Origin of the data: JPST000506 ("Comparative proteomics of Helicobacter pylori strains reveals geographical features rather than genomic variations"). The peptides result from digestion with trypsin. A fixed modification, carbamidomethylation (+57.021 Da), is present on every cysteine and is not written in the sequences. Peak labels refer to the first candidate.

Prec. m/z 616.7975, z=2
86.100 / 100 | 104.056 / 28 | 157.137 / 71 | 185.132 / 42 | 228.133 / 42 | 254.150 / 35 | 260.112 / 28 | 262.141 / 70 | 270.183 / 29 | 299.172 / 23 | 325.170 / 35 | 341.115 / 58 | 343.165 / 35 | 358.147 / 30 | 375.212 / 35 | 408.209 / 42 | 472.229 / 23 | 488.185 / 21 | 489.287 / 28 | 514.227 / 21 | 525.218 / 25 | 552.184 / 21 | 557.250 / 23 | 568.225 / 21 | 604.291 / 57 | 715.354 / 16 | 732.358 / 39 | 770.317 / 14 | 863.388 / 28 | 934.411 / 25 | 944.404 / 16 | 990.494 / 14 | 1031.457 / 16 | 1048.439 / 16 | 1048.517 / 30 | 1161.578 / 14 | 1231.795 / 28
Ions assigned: 262.141 y2 | 604.291 y5 | 732.358 y6 | 863.388 y7 | 1161.578 y10 | 185.132 b2 | 299.172 b3 | 1031.457 y9-NH3 | 157.137 a2 | 343.165 DNL internal
Assignment: ALNAMQDNLDK [0.95]; alternatively ALNAMQDDLNK [0.05]
More than one peptide fits the precursor and some of the fragments.
Modifications: none
Molecular formula: C50H85N15O19S
Explained intensity: 33%
Precursor neutral mass: 1231.580 Da
Order not shown by the fragments: D7-L9, D10-K11